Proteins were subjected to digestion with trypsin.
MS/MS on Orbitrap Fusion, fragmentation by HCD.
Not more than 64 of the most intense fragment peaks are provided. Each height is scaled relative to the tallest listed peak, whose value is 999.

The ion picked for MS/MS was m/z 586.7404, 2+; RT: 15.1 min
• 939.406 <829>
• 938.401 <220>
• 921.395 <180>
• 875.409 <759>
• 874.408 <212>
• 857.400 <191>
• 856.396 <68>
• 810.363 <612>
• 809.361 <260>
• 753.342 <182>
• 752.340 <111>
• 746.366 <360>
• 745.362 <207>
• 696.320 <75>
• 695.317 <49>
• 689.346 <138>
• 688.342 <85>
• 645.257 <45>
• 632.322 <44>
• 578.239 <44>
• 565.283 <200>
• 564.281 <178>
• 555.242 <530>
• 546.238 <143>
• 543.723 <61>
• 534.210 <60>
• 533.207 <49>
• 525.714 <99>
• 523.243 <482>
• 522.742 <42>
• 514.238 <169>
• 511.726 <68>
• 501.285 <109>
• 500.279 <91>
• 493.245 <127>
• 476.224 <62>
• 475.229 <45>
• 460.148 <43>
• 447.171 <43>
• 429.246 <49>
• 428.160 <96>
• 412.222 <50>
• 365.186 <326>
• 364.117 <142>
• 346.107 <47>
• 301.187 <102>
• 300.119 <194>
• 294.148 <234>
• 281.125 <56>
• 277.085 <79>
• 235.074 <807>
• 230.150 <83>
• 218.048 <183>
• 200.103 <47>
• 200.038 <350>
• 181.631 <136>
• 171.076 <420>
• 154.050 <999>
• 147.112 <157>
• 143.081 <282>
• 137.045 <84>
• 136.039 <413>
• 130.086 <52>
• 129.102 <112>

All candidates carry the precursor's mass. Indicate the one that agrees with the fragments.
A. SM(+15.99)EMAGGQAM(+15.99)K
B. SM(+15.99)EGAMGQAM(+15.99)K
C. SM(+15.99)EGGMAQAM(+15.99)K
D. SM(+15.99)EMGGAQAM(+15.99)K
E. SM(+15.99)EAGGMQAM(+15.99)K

C, peptide SM(+15.99)EGGMAQAM(+15.99)K.

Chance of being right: 0.99
Identified fragments:
147.112,y1+
294.148,y2+
365.186,y3+
493.245,y4+
564.281,y5+
695.317,y6+
752.340,y7+
809.361,y8+
938.401,y9+
235.074,b2+
364.117,b3+
129.102,y1-H2O+
130.086,y1-NH3+
230.150,y2-CH4SO+
301.187,y3-CH4SO+
429.246,y4-CH4SO+
476.224,y4-NH3+
500.279,y5-CH4SO+
688.342,y7-CH4SO+
745.362,y8-CH4SO+
874.408,y9-CH4SO+
171.076,b2-CH4SO+
300.119,b3-CH4SO+
346.107,b3-H2O+
460.148,b5-H2O+